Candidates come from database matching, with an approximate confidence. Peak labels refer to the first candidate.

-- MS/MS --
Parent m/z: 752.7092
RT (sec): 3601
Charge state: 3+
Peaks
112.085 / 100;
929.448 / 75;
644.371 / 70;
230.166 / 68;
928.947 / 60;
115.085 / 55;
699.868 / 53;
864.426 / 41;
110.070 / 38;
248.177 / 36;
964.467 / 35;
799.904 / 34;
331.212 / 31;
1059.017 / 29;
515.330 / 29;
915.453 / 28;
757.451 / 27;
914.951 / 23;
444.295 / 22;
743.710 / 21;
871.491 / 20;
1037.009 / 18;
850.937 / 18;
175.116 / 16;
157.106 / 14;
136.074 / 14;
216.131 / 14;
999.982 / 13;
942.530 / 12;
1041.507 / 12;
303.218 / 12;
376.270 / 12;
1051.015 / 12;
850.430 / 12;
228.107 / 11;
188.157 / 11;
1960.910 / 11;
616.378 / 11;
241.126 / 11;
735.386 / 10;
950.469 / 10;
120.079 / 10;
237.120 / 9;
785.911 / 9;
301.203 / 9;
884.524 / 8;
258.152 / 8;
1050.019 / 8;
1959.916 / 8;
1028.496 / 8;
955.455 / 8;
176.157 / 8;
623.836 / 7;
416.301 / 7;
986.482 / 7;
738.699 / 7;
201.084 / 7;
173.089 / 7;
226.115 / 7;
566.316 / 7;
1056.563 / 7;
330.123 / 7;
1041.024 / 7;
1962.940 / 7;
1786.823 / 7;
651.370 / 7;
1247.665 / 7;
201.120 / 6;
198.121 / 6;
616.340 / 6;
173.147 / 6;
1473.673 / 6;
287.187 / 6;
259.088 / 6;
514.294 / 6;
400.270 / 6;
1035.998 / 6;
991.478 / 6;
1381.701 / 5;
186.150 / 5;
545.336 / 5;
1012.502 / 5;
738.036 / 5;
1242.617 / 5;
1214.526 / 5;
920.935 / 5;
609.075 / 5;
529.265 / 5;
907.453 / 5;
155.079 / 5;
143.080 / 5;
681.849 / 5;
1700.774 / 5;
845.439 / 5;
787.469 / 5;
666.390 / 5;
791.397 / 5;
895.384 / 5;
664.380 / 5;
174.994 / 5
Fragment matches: y1 (175.116) | y2 (258.152) | y5 (529.265) | b1 (331.212) | b2 (444.295) | b3 (515.330) | b4 (644.371) | b5 (757.451) | b6 (871.491) | b7 (942.530) | b8 (1056.563) | b11^2+ (699.868) | b12^2+ (735.386) | b13^2+ (799.904) | b14^2+ (864.426) | b15^2+ (928.947) | b16^2+ (964.467) | b17^2+ (999.982) | b18^2+ (1041.507) | y1-H2O (157.106) | y2-NH3 (241.126) | b11-NH3 (1381.701) | b13-NH3^2+ (791.397) | b16-H2O^2+ (955.455) | b17-NH3^2+ (991.478) | a1 (303.218) | a2 (416.301) | a4 (616.378) | int AAT[-18.0106] (226.115) | int AEE (330.123) | imm. R-NH3 (112.085) | cleaved tag (230.166) | b15^2+ isotope (929.448)
Candidate: [+229.1629]-TLAEINANRADAEEEAAT[-18.0106]R
Confidence in the match: strong, 90%
Modifications: a TMT 6/10/11-plex tag on the N-terminus and dehydration on T18
Calculated monoisotopic mass: 2255.1345 Da
Intensity explained: 55%
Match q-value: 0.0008
From protein: Cytoplasmic dynein 1 intermediate chain 2 (Dync1i2, O88487)
Location: 591-609
Organism: Mus musculus
Neutral mass: 2255.106 Da
Residues whose order the peaks leave open: R9-D11

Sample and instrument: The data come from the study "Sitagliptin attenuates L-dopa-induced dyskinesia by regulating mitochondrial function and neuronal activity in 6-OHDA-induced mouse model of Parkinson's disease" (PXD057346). Organism: Mus musculus. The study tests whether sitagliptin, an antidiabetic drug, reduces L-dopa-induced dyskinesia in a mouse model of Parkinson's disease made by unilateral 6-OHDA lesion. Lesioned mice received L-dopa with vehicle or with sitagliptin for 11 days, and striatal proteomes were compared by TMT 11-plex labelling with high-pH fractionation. Conditions of this sample: run type: fraction series; material: striatum; mixed conditions: vehicle + L-dopa and sitagliptin + L-dopa; fraction: fraction 05. Digestion enzyme: trypsin. Recorded with HCD fragmentation (instrument: Orbitrap Exploris 240).